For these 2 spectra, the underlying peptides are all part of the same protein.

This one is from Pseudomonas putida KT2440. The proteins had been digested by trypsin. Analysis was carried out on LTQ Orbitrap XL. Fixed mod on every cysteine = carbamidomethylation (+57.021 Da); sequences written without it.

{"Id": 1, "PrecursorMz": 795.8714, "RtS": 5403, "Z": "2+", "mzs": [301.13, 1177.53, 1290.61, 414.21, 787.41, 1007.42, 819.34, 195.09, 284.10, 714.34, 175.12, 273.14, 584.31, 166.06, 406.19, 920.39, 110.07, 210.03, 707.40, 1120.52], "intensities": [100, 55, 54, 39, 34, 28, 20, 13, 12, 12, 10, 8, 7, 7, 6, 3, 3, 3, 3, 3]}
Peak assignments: y1 +R (175.12) | y3 +AC (406.19) | y7 (819.34) | y8 +T (920.39) | y9 +S (1007.42) | y11 +GL (1177.53) | y12 +L (1290.61) | y13++ +H (714.34) | b2 +YH (301.13) | b3 +L (414.21) | b5 +GL (584.31) | a2 (273.14) | immonium H (110.07)
Top hit: YHLGLSTPNSDACR (prob. 99%)

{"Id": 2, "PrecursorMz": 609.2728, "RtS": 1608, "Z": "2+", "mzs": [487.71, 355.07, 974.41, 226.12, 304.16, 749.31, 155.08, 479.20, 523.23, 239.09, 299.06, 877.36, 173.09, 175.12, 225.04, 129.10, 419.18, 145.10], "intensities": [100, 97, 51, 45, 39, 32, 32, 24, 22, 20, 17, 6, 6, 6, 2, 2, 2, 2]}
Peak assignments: y1 +R (175.12) | y2 +E (304.16) | y3 +D (419.18) | y6 +NTD (749.31) | y7 +Q (877.36) | y8 +P (974.41) | y8++ (487.71) | y9++ +A (523.23) | b2 +AT (173.09) | y8-NH3++ (479.20) | b2-H2O (155.08) | b3-H2O (226.12) | a2 (145.10)
Top hit: ATAPQNTDDER (prob. 99%)

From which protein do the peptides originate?
Aspartyl/asparaginy/proline hydroxylase domain-containing protein (PP_4570, Q88E96).

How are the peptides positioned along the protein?
YHLGLSTPNSDACR (171-184), ATAPQNTDDER (248-258).

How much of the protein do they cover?
25/311 residues (8%).